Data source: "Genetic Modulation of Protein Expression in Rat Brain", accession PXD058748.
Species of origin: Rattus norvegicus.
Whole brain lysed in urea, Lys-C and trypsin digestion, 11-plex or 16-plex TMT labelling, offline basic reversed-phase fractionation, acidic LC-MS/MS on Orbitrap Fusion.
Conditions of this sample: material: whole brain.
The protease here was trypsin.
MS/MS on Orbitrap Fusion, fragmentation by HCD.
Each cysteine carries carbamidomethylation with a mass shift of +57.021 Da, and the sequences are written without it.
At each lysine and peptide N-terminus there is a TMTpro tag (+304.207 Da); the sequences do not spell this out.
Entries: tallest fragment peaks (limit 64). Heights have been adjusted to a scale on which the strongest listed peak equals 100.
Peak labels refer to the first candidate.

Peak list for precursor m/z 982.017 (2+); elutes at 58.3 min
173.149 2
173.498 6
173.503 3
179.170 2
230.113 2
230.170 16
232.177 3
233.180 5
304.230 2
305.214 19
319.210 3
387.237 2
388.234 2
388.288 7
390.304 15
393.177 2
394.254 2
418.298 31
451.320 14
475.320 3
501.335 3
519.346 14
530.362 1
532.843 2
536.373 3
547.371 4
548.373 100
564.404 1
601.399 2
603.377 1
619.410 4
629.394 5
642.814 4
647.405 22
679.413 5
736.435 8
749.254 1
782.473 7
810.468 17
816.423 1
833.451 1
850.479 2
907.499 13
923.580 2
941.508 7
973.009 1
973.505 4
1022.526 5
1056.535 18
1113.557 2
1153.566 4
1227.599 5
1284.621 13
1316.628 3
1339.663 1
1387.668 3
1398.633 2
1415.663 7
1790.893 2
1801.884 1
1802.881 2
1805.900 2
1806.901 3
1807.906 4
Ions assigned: 451.320 (y1 +K); 548.373 (y2 +P); 679.413 (y3 +M); 736.435 (y4 +G); 850.479 (y5 +N); 907.499 (y6 +G); 1022.526 (y7 +D); 1153.566 (y8 +M); 1316.628 (y9 +Y); 418.298 (b1 +L); 519.346 (b2 +T); 647.405 (b3 +Q); 810.468 (b4 +Y); 941.508 (b5 +M); 1056.535 (b6 +D); 1113.557 (b7 +G); 1227.599 (b8 +N); 1284.621 (b9 +G); 1415.663 (b10 +M); 530.362 (y2-H2O); 833.451 (y5-NH3); 501.335 (b2-H2O); 629.394 (b3-H2O); 1398.633 (b10-NH3); 390.304 (a1); 619.410 (a3); 782.473 (a4); 1387.668 (a10); 973.009 (precursor-H2O++); 973.505 (precursor-NH3++); 230.113 (TQ internal); 393.177 (TQY internal); 305.214 (cleaved tag)
Suggested sequence: LTQYMDGNGMPK
Estimated confidence: high, 99%
Alternative assignments: none in contention
Elemental formula: C73[13C]14H141N17[15N]4O25S2
Calculated mass: 1962.0200 Da
Explained intensity: 80%
Bond coverage: 11 of 11
From protein: Calcium/calmodulin-dependent protein kinase type II subunit delta (Camk2d, P15791)